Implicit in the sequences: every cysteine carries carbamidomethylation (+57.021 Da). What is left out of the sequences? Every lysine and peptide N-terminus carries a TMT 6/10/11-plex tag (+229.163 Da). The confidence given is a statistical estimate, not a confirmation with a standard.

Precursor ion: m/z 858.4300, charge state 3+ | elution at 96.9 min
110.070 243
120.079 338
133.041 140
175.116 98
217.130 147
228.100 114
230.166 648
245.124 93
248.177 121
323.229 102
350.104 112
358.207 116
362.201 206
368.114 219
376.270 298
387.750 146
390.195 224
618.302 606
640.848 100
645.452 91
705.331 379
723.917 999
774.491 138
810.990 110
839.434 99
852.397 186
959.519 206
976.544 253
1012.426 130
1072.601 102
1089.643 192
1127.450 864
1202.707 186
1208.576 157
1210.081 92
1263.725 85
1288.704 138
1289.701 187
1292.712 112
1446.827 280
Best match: CLDSFCDPFLISDELRK 99%
PTMs: only the fixed ones
Chemical formula: C108[13C]8H183N25[15N]2O34S2
Monoisotopic mass: 2572.3071 Da
Error: -15.1 ppm
Explained intensity: 76%
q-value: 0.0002
Protein: Cilia- and flagella-associated protein 300 (Cfap300, Q8CC70)
Location: 129-145
Taxon: Mus musculus
Neutral mass: 2572.268 Da
Order not shown by the fragments: L2-D3, P8-F9, S12-D13, L15-R16
Ions assigned: imm F (120.079); imm C(cam) (133.041); int PF-CO (217.130); whole tag (230.166); int PF (245.124); y_3²⁺ (323.229); int PFL (358.207); a_1 (362.201); y_1 (376.270); y_4²⁺ (387.750); b_1 (390.195); b_3 (618.302); y_3 (645.452); b_4 (705.331); y_10²⁺ (723.917); y_4 (774.491); b_5 (852.397); y_6-NH3 (959.519); y_6 (976.544); b_6 (1012.426); y_7-NH3 (1072.601); b_7 (1127.450); y_8 (1202.707); y_10 (1446.827)

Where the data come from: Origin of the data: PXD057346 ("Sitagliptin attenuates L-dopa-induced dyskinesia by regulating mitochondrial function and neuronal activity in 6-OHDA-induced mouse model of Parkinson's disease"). Sampled organism(s): Mus musculus. The sample: run type: fraction series; material: striatum; mixed conditions: vehicle + L-dopa and sitagliptin + L-dopa; fraction: fraction 03. The peptides come from proteins digested with trypsin. Fragmentation was carried out by HCD, with Orbitrap Exploris 240 as the instrument.